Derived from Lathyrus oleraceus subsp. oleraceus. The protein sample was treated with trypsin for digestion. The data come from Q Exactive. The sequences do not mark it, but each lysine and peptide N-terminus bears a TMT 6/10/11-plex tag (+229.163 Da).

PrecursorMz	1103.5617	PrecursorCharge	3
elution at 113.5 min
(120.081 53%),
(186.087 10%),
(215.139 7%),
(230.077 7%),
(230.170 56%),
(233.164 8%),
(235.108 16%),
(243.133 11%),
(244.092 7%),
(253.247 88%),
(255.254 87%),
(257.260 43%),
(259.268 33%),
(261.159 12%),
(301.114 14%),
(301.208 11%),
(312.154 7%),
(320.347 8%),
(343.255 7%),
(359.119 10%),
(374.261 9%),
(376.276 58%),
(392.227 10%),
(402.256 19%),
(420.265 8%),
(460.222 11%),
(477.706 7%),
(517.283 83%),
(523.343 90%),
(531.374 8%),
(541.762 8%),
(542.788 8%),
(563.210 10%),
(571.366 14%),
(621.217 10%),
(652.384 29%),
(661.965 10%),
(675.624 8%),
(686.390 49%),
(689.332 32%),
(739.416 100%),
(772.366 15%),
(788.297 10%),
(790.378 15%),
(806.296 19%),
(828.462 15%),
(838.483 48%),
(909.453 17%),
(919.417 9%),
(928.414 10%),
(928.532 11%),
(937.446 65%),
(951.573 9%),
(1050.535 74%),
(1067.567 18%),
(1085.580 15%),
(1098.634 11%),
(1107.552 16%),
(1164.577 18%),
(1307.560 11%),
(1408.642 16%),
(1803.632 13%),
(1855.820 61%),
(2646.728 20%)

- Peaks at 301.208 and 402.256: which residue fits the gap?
  It works out to 101.048, which fits threonine (T) (residue mass 101.048).

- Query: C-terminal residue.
  Lysine, written K.

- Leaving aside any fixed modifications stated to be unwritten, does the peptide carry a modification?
  Yep: deamidation on N3.

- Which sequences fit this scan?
  ATN[Deamidated]GDTFLGGEDFDNALLEFLVSEFK (confident, 99%)

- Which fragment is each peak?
  376.276 [y1], 523.343 [y2], 652.384 [y3], 739.416 [y4], 838.483 [y5], 951.573 [y6], 1098.634 [y7], 301.208 [b1], 402.256 [b2], 517.283 [b3], 689.332 [b5], 790.378 [b6], 937.446 [b7], 1050.535 [b8], 1107.552 [b9], 1164.577 [b10], 1408.642 [b12], 1855.820 [b16], 772.366 [b6-H2O], 374.261 [a2], 909.453 [a7], 186.087 [int NA], 215.139 [int LE-CO], 230.077 [int DN], 233.164 [int FL-CO], 243.133 [int LE], 244.092 [int GGE], 261.159 [int FL], 301.114 [int DNA], 359.119 [int GGED], 120.081 [immonium F], 230.170 [intact tag]

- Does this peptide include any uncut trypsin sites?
  No, none.

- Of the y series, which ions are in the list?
  y1, y2, y3, y4, y5, y6 and y7.